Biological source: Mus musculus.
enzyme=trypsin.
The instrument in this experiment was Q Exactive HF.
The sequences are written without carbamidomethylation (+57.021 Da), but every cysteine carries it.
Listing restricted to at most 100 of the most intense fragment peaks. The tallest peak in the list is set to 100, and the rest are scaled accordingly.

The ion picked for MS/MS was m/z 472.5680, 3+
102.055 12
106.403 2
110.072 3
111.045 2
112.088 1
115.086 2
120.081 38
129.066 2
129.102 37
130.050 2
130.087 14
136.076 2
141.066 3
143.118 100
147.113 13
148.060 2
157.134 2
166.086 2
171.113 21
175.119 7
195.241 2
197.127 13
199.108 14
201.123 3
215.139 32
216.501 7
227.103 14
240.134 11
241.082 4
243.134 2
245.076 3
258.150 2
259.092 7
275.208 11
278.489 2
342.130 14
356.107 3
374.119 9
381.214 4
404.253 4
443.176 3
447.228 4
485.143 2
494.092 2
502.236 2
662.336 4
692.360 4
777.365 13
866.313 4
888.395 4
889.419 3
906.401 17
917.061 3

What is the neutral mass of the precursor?
The neutral mass is 1414.682 Da, from (m/z − 1.00728) × 3.

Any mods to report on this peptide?
No reportable modification.

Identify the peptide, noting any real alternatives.
GLELPEDEEEKK (confidence 99%)

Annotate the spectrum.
{"143.118": "a2", "129.102": "y1-H2O", "215.139": "int. LE-CO", "171.113": "b2", "906.401": "y7", "199.108": "int. PE-CO", "342.130": "int. PED", "227.103": "int. PE", "130.087": "y1-NH3", "147.113": "y1", "777.365": "y6", "102.055": "immonium E", "275.208": "y2", "374.119": "int. EDE", "259.092": "int. EE", "662.336": "y5", "404.253": "y3", "888.395": "y7-H2O", "241.082": "int. EE-H2O", "245.076": "int. ED", "356.107": "int. EDE-H2O", "502.236": "y8²⁺", "243.134": "int. LE"}

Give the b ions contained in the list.
b2.

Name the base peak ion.
m/z 143.118 is identified as a2, representing the first 2 residues (GL), charge 1+, minus CO.

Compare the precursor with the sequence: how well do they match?
Theoretical m/z 472.5682; mass error -0.4 ppm.